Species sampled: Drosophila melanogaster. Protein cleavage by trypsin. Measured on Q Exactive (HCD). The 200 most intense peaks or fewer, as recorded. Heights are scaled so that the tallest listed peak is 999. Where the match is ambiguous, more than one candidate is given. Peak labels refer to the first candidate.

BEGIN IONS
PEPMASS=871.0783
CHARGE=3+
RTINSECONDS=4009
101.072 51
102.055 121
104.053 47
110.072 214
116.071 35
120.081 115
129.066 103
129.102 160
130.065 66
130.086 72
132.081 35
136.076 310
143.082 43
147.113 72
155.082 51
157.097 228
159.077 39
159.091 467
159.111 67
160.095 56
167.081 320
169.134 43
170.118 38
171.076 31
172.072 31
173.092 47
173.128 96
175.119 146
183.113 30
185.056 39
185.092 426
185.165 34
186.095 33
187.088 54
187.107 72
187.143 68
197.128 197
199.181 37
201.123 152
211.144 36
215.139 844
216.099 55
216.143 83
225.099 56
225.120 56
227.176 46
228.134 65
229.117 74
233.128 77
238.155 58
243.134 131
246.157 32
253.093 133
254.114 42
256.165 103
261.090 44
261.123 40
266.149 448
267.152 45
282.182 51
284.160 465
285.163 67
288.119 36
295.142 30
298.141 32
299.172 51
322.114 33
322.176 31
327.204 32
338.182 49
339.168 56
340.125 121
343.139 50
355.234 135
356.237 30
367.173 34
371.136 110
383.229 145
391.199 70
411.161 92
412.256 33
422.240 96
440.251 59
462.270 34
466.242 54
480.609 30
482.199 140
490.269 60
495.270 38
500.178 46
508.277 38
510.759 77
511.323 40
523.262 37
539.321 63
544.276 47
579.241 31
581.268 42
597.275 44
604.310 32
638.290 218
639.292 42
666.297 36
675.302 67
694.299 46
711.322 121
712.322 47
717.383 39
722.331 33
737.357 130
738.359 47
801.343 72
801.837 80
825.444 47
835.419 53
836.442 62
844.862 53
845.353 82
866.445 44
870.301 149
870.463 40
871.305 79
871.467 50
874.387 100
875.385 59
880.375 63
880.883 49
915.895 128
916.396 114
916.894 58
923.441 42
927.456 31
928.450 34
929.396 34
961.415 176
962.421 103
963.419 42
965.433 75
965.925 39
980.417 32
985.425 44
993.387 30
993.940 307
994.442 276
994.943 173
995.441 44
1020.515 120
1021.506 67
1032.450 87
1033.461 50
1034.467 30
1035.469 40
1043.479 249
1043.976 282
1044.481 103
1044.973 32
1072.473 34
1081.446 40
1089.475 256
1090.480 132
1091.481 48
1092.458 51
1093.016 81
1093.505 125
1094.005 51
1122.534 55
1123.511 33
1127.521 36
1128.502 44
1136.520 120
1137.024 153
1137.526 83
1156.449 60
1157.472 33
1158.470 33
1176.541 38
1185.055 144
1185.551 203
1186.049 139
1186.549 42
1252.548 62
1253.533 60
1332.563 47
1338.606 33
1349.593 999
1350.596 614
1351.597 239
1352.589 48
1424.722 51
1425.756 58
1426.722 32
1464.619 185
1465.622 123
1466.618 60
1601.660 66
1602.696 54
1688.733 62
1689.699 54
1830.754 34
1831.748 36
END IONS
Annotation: 175.119 = y1+ | 338.182 = y2+ | 466.242 = y3+ | 597.275 = y4+ | 711.322 = y5+ | 874.387 = y6+ | 961.415 = y7+ | 1032.450 = y8+ | 1089.475 = y9+ | 1252.548 = y10+ | 1349.593 = y11+ | 675.302 = y11++ | 1464.619 = y12+ | 1601.660 = y13+ | 801.343 = y13++ | 1688.733 = y14+ | 844.862 = y14++ | 880.375 = y15++ | 1830.754 = y16+ | 915.895 = y16++ | 965.433 = y17++ | 993.940 = y18++ | 1043.479 = y19++ | 1093.016 = y20++ | 1136.520 = y21++ | 1185.055 = y22++ | 243.134 = b2+ | 694.299 = y5-NH3+ | 1332.563 = y11-NH3+ | 666.297 = y11-H2O++ | 985.425 = y18-NH3++ | 1127.521 = y21-H2O++ | 1176.541 = y22-NH3++ | 225.120 = b2-H2O+ | 322.176 = b3-H2O+ | 508.277 = b5-H2O+ | 1128.502 = b22-H2O++ | 102.055 = a1+ | 215.139 = a2+ | 129.066 = int. GA | 129.102 = int. VG-CO | 143.082 = int. AA | 157.097 = int. VG | 159.077 = int. AS | 159.111 = int. SV-CO | 167.081 = int. PS-H2O | 185.092 = int. PS | 187.107 = int. SV | 211.144 = int. IP | 216.099 = int. GAS | 225.099 = int. SH | 228.134 = int. GVA | 233.128 = int. PY-CO | 253.093 = int. HD | 256.165 = int. VVG | 261.123 = int. PY | 266.149 = int. PSV-H2O | 284.160 = int. PSV | 299.172 = int. GVAA | 322.114 = int. SHD-H2O | 327.204 = int. VGVA | 340.125 = int. SHD | 355.234 = int. VVGV | 367.173 = int. AASH | 383.229 = int. PSVV | 411.161 = int. ASHD | 440.251 = int. PSVVG | 539.321 = int. PSVVGV | 101.072 = imm(Q) | 104.053 = imm(M) | 110.072 = imm(H) | 136.076 = imm(Y) | 186.095 = int. PS 13C | 216.143 = a2+ 13C | 267.152 = int. PSV-H2O 13C | 285.163 = int. PSV 13C | 356.237 = int. VVGV 13C | 712.322 = y5+ 13C | 875.385 = y6+ 13C | 880.883 = y15++ 13C | 916.396 = y16++ 13C | 916.894 = y16++ 13C2 | 962.421 = y7+ 13C | 963.419 = y7+ 13C2 | 994.442 = y18++ 13C | 994.943 = y18++ 13C2 | 995.441 = y18++ 13C3 | 1033.461 = y8+ 13C | 1034.467 = y8+ 13C2 | 1043.976 = y19++ 13C | 1044.481 = y19++ 13C2 | 1090.480 = y9+ 13C | 1091.481 = y9+ 13C2 | 1137.024 = y21++ 13C | 1137.526 = y21++ 13C2 | 1185.551 = y22++ 13C | 1186.049 = y22++ 13C2 | 1186.549 = y22++ 13C3 | 1350.596 = y11+ 13C | 1351.597 = y11+ 13C2 | 1352.589 = y11+ 13C3 | 1465.622 = y12+ 13C | 1466.618 = y12+ 13C2 | 1831.748 = y16+ 13C
Leading candidate: EIPSVVGVAASHDPYGASYNMQYR, probability 99%
Modifications: none
Elemental formula: C115H171N31O37S
Theoretical neutral mass: 2610.2173 Da
Mass error: -1.6 ppm
Order taken from the database: E1-I2